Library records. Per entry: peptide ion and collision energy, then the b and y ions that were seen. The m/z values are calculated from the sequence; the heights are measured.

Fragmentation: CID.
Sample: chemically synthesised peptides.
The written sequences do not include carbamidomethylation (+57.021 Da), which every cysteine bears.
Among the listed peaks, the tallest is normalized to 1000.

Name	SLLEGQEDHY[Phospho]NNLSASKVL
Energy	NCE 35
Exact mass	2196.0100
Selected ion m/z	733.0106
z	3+
peak	mz	Abund	assignment
1	231.1703	20	y2
2	314.2074	50	b3
3	359.2653	30	y3
4	443.2500	40	b4
5	446.2973	50	y4
6	473.2718	50	y9++
7	517.3344	80	y5
8	604.3665	580	y6
9	626.7477	10	b10++
10	628.3301	30	b6
11	663.3161	20	y11++
12	683.7692	170	b11++
13	717.4505	150	y7
14	720.8296	40	y12++
15	740.7906	90	b12++
16	757.3727	10	b7
17	785.3509	40	y13++
18	797.3327	610	b13++
19	831.4935	70	y8
20	840.8487	90	b14++
21	849.3802	20	y14++
22	872.3996	10	b8
23	876.3672	50	b15++
24	877.8909	460	y15++
25	919.8833	100	b16++
26	942.4122	360	y16++
27	945.5364	10	y9
28	983.9307	440	b17++
29	998.9542	1000	y17++
30	1033.4650	830	b18++
$$$$

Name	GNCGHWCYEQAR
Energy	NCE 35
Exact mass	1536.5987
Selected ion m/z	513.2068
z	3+
peak	mz	Abund	assignment
1	172.0717	106	b2
2	175.1190	47	y1
3	187.6110	35	y3++
4	246.1561	47	y2
5	252.1323	12	y4++
6	332.1023	118	b3
7	333.6639	94	y5++
8	356.6346	71	b6++
9	374.2146	294	y3
10	413.6793	59	y6++
11	436.6500	141	b7++
12	503.2572	659	y4
13	506.7189	212	y7++
14	526.1827	35	b5
15	575.2484	118	y8++
16	582.7029	129	b9++
17	603.7591	529	y9++
18	646.7322	47	b10++
19	666.3206	341	y5
20	682.2508	35	b11++
21	683.7744	1000	y10++
22	712.2620	24	b6
23	826.3512	35	y6
24	872.2927	35	b7
25	1012.4305	24	y7
$$$$

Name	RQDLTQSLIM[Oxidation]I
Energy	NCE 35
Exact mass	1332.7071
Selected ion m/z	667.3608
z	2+
peak	mz	Abund	assignment
1	279.1373	410	y2
2	285.1670	10	b2
3	392.2214	180	y3
4	400.1939	20	b3
5	471.7538	50	b8++
6	505.3054	50	y4
7	513.2780	120	b4
8	528.2958	140	b9++
9	592.3375	550	y5
10	601.8135	1000	b10++
11	614.3256	90	b5
12	720.3961	50	y6
13	742.3842	200	b6
14	821.4437	80	y7
15	829.4163	90	b7
16	942.5003	330	b8
17	1055.5844	850	b9
18	1202.6198	20	b10
$$$$

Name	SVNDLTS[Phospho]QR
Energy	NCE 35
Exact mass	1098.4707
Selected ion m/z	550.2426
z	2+
peak	mz	Abund	assignment
1	175.1190	60	y1
2	187.1077	170	b2
3	286.1154	20	y4++
4	301.1506	90	b3
5	303.1775	120	y2
6	400.1709	20	y6++
7	416.1776	180	b4
8	457.1924	1000	y7++
9	470.1759	580	y3
10	506.7266	40	y8++
11	529.2617	460	b5
12	571.2236	560	y4
13	630.3093	180	b6
14	684.3076	230	y5
15	797.3077	50	b7
16	799.3346	270	y6
17	913.3775	710	y7
18	925.3663	20	b8
$$$$

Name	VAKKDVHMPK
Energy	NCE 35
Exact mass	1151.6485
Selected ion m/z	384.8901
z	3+
peak	mz	Abund	assignment
1	147.1128	30	y1
2	171.1128	80	b2
3	244.1656	80	y2
4	256.6361	120	y4++
5	271.6685	30	b5++
6	299.2078	20	b3
7	306.1703	1000	y5++
8	321.2027	20	b6++
9	363.6838	90	y6++
10	375.2061	140	y3
11	427.3027	110	b4
12	455.2524	260	b8++
13	491.7787	710	y8++
14	503.7787	110	b9++
15	512.2650	160	y4
16	527.2973	620	y9++
17	542.3297	340	b5
18	611.3334	30	y5
19	641.3981	20	b6
20	726.3604	20	y6
21	854.4553	30	y7
$$$$

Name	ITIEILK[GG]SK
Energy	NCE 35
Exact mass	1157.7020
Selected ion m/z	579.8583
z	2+
peak	mz	Abund	assignment
1	215.1390	260	b2
2	234.1448	270	y2
3	295.1870	10	y4++
4	328.2231	40	b3
5	416.2504	20	y6++
6	457.2657	410	b4
7	463.2895	10	b7++
8	472.7924	930	y7++
9	476.2827	1000	y3
10	506.8055	40	b8++
11	523.3162	520	y8++
12	570.3497	890	b5
13	589.3668	840	y4
14	683.4338	270	b6
15	702.4509	660	y5
16	831.4935	770	y6
17	925.5717	380	b7
18	944.5775	730	y7
19	1012.6037	130	b8
20	1045.6252	90	y8
$$$$

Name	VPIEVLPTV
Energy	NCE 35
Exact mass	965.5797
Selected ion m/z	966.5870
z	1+
peak	mz	Abund	assignment
1	316.1867	30	y3
2	429.2708	60	y4
3	439.2551	260	b4
4	538.3235	240	b5
5	651.4076	1000	b6
6	657.3818	20	y6
7	748.4603	40	b7
8	849.5081	50	b8
9	867.5186	20	y8
$$$$

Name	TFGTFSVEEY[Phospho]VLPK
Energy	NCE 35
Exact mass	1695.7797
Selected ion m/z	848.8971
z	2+
peak	mz	Abund	assignment
1	244.1656	110	y2
2	249.1234	30	b2
3	306.1448	40	b3
4	357.2496	160	y3
5	407.1925	90	b4
6	456.3181	100	y4
7	554.2609	100	b5
8	572.2703	10	y9++
9	641.2930	20	b6
10	645.8045	100	y10++
11	696.3284	80	y11++
12	699.3477	200	y5
13	724.8391	200	y12++
14	740.3614	130	b7
15	798.3733	100	y13++
16	828.3903	260	y6
17	869.4039	30	b8
18	957.4329	280	y7
19	998.4465	40	b9
20	1056.5013	390	y8
21	1143.5333	1000	y9
22	1241.4762	50	b10
23	1290.6018	420	y10
24	1340.5447	170	b11
25	1391.6494	60	y11
26	1448.6709	210	y12
27	1453.6287	360	b12
28	1550.6814	30	b13
$$$$